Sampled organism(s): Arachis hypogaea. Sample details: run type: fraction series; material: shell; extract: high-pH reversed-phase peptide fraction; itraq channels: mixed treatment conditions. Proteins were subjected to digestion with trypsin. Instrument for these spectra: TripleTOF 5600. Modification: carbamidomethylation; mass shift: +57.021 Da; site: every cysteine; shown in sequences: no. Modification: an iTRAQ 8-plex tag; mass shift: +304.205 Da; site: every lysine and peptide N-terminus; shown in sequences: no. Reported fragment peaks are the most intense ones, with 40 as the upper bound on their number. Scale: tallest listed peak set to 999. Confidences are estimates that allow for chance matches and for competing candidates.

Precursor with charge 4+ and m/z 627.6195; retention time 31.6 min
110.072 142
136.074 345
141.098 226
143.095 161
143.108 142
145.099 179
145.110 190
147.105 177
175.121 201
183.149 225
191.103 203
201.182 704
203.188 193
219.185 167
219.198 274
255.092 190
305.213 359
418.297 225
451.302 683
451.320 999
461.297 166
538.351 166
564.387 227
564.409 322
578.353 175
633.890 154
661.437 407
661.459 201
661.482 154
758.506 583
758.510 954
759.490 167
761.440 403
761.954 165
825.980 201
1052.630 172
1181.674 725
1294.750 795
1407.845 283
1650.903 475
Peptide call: KSPMELINEVPPIK
Estimated confidence: 99%
Molecular formula: C93[13C]21H195N26[15N]3O30S
Calculated mass: 2506.4961 Da
Error: -18.8 ppm
Backbone bonds with an ion: 11 of 13
Protein: Zinc finger CHCC-type domain-containing protein (Ahy_A03g016131, A0A445E2D1)
Organism: Arachis hypogaea
Order not shown by the fragments: K1-P3
What each peak is:
  451.320 y1 +K
  564.409 y2 +I
  661.459 y3 +P
  758.510 y4 +P
  461.297 b3++ +KSP
  1052.630 b4 +M
  1181.674 b5 +E
  1294.750 b6 +L
  1407.845 b7 +I
  761.440 b8++ +N
  1650.903 b9 +E
  825.980 b9++
  305.213 intact tag